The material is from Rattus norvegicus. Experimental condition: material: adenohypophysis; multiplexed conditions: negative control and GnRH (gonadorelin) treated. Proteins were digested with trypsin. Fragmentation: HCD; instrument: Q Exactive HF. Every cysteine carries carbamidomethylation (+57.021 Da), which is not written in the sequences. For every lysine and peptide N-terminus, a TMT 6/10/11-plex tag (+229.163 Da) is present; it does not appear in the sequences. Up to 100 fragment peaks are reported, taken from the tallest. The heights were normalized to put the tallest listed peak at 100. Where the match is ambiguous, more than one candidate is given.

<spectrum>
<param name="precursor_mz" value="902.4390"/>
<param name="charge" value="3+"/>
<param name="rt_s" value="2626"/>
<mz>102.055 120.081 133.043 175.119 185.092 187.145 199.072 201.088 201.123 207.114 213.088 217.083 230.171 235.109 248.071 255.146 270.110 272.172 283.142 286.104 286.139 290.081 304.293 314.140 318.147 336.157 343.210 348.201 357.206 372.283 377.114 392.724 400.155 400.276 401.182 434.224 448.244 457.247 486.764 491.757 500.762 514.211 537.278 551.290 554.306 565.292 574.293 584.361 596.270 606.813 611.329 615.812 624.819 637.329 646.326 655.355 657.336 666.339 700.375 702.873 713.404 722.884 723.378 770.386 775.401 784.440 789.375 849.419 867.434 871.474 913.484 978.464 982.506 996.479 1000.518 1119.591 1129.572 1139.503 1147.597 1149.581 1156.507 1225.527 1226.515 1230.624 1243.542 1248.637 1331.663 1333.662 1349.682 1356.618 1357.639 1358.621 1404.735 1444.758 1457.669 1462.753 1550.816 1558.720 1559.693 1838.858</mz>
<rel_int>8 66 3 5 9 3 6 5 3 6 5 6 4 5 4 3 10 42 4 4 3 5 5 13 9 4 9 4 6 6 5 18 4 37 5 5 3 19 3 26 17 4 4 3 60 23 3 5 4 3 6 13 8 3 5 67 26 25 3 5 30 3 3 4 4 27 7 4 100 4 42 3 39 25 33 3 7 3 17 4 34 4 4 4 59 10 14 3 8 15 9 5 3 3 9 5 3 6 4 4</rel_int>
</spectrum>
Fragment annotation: 867.43 (y8+) | 655.36 (y6+) | 120.08 (imm F) | 554.31 (y5+) | 1243.54 (y11+) | 913.48 (b7+) | 272.17 (y2+) | 982.51 (b8-H2O+) | 400.28 (b2+) | 1156.51 (y10+) | 1000.52 (b8+) | 713.40 (b5+) | 784.44 (b6+) | 996.48 (y9+) | 457.25 (y4+) | 1147.60 (b9+) | 1356.62 (y12+) | 1331.66 (b11-H2O+) | 1248.64 (b10+) | 185.09 (int. PS) | 1457.67 (y13+) | 343.21 (y3+) | 318.15 (int. SFT-H2O) | 102.06 (imm E) | 1349.68 (b11+) | 1129.57 (b9-H2O+) | 207.11 (int. SF-CO) | 372.28 (a2+) | 199.07 (int. SE-H2O) | 217.08 (int. SE) | 1558.72 (y14+) | 1462.75 (b12+) | 201.09 (int. EA) | 175.12 (y1+) | 377.11 (int. SCE) | 290.08 (int. CE) | 213.09 (int. PD) | 235.11 (int. SF) | 584.36 (b4+) | 434.22 (y8++) | 336.16 (int. SFT) | 1226.52 (y11-NH3+) | 849.42 (y8-H2O+) | 596.27 (int. PDTPNA) | 770.39 (y7+) | 1838.86 (b15+) | 1230.62 (b10-H2O+) | 248.07 (int. SC) | 537.28 (y5-NH3+) | 1225.53 (y11-H2O+) | 283.14 (int. PNA) | 230.17 (intact tag) | 255.15 (y2-NH3+) | 1444.76 (b12-H2O+) | 1119.59 (a9+) | 978.46 (y9-H2O+) | 133.04 (imm C(cam)) | 201.12 (int. LS)
Leading candidate: GIPSEAESFTTLSCEPDTPNAPR
Confidence: near certain
Mods: only the fixed ones
Elemental formula: C112[13C]4H182N29[15N]O42S
Calculated monoisotopic mass: 2704.2853 Da
Share of listed intensity explained: 76%
Cleavages seen: 20 of 22
Taxon: Rattus norvegicus
Neutral mass: 2704.295 Da